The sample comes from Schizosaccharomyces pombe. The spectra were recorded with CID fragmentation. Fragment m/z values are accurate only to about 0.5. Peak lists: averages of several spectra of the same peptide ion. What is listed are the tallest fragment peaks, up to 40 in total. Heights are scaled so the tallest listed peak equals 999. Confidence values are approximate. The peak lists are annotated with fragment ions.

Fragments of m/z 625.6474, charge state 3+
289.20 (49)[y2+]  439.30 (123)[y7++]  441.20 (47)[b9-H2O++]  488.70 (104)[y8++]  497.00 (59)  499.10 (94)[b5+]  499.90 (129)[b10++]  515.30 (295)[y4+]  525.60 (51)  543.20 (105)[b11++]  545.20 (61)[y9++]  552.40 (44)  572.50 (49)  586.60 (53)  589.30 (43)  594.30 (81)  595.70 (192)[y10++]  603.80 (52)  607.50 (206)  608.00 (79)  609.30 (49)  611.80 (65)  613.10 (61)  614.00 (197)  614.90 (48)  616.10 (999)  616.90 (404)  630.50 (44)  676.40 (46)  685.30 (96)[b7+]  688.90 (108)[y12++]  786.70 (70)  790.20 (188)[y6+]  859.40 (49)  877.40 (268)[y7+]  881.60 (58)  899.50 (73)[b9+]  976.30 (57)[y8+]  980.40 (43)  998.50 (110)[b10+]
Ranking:
1. VGQTLSVTIVSC[Carbamidomethyl]DPENR: 0.99
Modified residues: carbamidomethylation on C12
Elemental formula: C77H131N23O29S
Intensity explained: 42%
Backbone bonds with an ion: 8 of 16
Taxon: Schizosaccharomyces pombe